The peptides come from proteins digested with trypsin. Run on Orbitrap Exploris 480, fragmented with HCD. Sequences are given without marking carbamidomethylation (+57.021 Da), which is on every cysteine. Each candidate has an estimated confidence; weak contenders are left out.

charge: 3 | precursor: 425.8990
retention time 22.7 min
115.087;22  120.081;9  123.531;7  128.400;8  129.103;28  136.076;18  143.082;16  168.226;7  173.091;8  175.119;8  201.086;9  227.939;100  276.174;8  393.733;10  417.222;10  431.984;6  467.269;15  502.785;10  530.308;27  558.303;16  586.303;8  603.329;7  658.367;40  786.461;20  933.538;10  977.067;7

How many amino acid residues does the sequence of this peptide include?
11 residues long.

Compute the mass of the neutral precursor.
Mass (neutral) 1274.675 Da, computed as (m/z − 1.00728) × 3.

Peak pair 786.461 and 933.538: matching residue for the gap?
Peak-to-peak difference 147.077; matches phenylalanine (F), residue mass 147.068.

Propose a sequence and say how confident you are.
AAEAFKQLNQR (prob. 99%)

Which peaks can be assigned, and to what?
m/z 658.367: y5
m/z 530.308: y4
m/z 115.087: a2
m/z 786.461: y6
m/z 558.303: y9-H2O^2+
m/z 143.082: b2
m/z 467.269: y7^2+
m/z 393.733: y6^2+
m/z 417.222: y3
m/z 502.785: y8^2+
m/z 933.538: y7
m/z 120.081: imm. F
m/z 201.086: int(AE)
m/z 175.119: y1
m/z 173.091: int(AE-CO)
m/z 276.174: int(FK)

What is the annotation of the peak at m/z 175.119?
The ion y1 gives the peak at m/z 175.119; it corresponds to the last residue (R), charge 1+.

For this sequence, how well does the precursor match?
The m/z calculates to 425.8983, so the error is +1.6 ppm.

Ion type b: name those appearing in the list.
b2.